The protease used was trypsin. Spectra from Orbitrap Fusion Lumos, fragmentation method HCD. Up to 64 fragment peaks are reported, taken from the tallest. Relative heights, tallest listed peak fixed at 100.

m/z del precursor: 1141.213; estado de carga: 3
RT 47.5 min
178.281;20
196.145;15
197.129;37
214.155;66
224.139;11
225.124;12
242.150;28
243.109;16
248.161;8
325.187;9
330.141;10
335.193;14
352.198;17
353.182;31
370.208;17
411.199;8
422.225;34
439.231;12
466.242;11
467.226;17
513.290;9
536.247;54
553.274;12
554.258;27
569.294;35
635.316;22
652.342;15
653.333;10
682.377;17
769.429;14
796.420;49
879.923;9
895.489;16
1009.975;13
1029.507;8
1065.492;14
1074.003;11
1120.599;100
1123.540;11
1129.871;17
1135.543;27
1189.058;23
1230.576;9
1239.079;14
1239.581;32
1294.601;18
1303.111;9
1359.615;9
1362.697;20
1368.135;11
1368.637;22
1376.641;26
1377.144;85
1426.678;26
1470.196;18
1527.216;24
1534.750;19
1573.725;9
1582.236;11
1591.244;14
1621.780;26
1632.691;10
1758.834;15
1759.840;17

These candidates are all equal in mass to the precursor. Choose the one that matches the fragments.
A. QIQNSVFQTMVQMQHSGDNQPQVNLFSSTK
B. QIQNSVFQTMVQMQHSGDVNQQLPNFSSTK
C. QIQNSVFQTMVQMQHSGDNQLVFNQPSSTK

A. In terms of matched b and y ions, the counts are 18 for A, 14 for B and 14 for C.

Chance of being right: 0.99
Interpreted peaks:
248.161  y2
335.193  y3
422.225  y4
569.294  y5
682.377  y6
796.420  y7
895.489  y8
1120.599  y10
1362.697  y12
1534.750  y14
1621.780  y15
1758.834  y16
879.923  y16 2+
1239.079  y22 2+
1303.111  y23 2+
1376.641  y24 2+
242.150  b2
370.208  b3
1230.576  y22-NH3 2+
1294.601  y23-NH3 2+
1368.135  y24-NH3 2+
1582.236  y28-NH3 2+
224.139  b2-H2O
225.124  b2-NH3
352.198  b3-H2O
353.182  b3-NH3
466.242  b4-H2O
467.226  b4-NH3
553.274  b5-H2O
554.258  b5-NH3
652.342  b6-H2O
1029.507  b9-NH3
214.155  a2
1135.543  parent-NH3 3+
243.109  internal QN
325.187  internal PQV
330.141  internal QNS
439.231  internal PQVN
1239.581  y22 2+ M+1
1368.637  y24-NH3 2+ M+1
1759.840  y16 M+1